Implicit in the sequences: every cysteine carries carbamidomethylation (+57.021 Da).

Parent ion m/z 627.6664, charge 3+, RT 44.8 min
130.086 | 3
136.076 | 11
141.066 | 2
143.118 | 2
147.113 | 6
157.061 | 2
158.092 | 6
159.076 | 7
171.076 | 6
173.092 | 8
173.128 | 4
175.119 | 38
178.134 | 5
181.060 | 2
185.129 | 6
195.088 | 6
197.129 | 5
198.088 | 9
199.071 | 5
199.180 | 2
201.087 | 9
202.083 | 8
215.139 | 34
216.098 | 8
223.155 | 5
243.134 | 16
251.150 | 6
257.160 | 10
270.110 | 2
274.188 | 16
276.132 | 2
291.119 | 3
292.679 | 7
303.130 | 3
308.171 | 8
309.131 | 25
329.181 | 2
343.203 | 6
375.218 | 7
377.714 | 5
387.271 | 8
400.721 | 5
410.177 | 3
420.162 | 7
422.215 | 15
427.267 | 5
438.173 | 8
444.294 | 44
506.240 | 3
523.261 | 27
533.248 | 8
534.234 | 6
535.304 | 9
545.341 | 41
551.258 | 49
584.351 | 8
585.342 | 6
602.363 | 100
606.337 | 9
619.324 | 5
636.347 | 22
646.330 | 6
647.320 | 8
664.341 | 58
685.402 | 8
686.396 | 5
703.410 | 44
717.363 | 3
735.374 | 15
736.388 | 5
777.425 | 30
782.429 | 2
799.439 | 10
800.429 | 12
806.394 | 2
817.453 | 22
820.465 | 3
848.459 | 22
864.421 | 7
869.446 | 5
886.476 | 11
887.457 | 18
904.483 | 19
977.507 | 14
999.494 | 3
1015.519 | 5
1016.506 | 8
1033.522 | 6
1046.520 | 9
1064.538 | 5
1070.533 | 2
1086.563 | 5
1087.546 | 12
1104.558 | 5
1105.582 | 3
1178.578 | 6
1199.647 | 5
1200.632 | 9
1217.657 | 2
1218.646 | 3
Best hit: LENGHIIAESNTGTGLVR (almost certain, 99%)
Modifications: none; Calculated monoisotopic mass: 1879.9752 Da; Matched intensity: 85%; Organism: Dreissena polymorpha
Annotated peaks: y1 +R 175.12, y2 +V 274.19, y3 +L 387.27, y4 +G 444.29, y5 +T 545.34, y6 +G 602.36, y7 +T 703.41, y8 +N 817.45, y9 +S 904.48, y10 +E 1033.52, y11 +A 1104.56, y12 +I 1217.66, b2 +LE 243.13, b5 +NGH 551.26, b5++ 276.13, b6 +I 664.34, b7 +I 777.43, b8 +A 848.46, b9 +E 977.51, b10 +S 1064.54, b11 +N 1178.58, y1-NH3 158.09, y2-NH3 257.16, y4-NH3 427.27, y6-H2O 584.35, y6-NH3 585.34, y6-H2O++ 292.68, y7-H2O 685.40, y7-H2O++ 343.20, y8-H2O 799.44, y8-NH3 800.43, y8-NH3++ 400.72, y9-H2O 886.48, y9-NH3 887.46, y10-H2O 1015.52, y10-NH3 1016.51, y11-H2O 1086.56, y11-NH3 1087.55, y12-H2O 1199.65, y12-NH3 1200.63, b5-H2O 533.25, b5-NH3 534.23, b6-H2O 646.33, b6-NH3 647.32, b10-H2O 1046.52, a2 215.14, a3 329.18, a5 523.26, a6 636.35, a8 820.47, int(TG-H2O) 141.07, int(TG) 159.08, int(AE-CO) 173.09, int(IA) 185.13, int(GH) 195.09, int(NT-H2O) 198.09, int(AE) 201.09, int(SN) 202.08, int(NT) 216.10, int(HI-CO) 223.16, int(HI) 251.15, int(SNT) 303.13, int(GHI) 308.17, int(NGH) 309.13, int(NGHI) 422.22, int(ENGH) 438.17

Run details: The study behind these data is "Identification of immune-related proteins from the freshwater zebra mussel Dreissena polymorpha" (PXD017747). Sample origin: Dreissena polymorpha. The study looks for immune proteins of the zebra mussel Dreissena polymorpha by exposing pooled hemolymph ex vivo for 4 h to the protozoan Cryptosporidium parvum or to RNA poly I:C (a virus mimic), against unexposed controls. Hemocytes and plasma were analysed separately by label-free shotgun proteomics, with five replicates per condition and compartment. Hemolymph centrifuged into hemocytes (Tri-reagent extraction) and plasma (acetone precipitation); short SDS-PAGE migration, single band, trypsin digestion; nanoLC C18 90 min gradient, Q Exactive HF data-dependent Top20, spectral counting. Cleaved with trypsin. The mass spectrometer was Q Exactive HF.